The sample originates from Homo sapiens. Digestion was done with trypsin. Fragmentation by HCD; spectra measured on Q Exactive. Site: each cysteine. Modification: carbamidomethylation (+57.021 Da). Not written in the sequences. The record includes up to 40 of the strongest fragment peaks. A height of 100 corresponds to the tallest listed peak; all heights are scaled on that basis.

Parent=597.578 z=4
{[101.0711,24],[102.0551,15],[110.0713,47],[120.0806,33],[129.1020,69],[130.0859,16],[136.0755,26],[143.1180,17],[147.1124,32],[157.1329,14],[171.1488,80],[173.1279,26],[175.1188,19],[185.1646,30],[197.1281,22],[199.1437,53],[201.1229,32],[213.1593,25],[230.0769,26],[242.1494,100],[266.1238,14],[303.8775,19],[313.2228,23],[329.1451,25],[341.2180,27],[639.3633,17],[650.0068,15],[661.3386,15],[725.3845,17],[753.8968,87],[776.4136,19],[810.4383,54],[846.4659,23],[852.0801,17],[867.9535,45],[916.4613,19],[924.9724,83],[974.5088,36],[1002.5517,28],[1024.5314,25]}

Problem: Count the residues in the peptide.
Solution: It contains 25 residues.

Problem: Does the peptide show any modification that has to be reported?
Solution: No, none.

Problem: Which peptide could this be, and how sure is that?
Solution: GALVVVNDLGGDFKGVGKGSLAADK
Match confidence: 99%
Other contenders: none

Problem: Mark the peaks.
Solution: 101.0711 a2, 120.0806 immonium F, 129.1020 y1-H2O, 130.0859 y1-NH3, 147.1124 y1, 171.1488 internal-VV-CO, 173.1279 internal-SL-CO, 185.1646 internal-LV-CO, 199.1437 internal-VV, 201.1229 internal-SL, 213.1593 internal-LV, 230.0769 internal-ND, 242.1494 b3, 313.2228 a4, 329.1451 internal-VND, 341.2180 b4, 639.3633 y13++, 650.0068 y20+++, 725.3845 y15++, 753.8968 y16++, 810.4383 y17++, 846.4659 y9, 867.9535 y18++, 916.4613 y19-NH3++, 924.9724 y19++, 974.5088 y20++, 1002.5517 y11

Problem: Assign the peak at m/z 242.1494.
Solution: That's b3 at m/z 242.1494, in other words the first 3 residues (GAL), charge 1+.

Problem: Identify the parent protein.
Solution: Peroxisomal multifunctional enzyme type 2 (HSD17B4, P51659), residues 33 to 57.

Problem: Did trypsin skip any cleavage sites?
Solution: Missed after K14 and K18; count 2.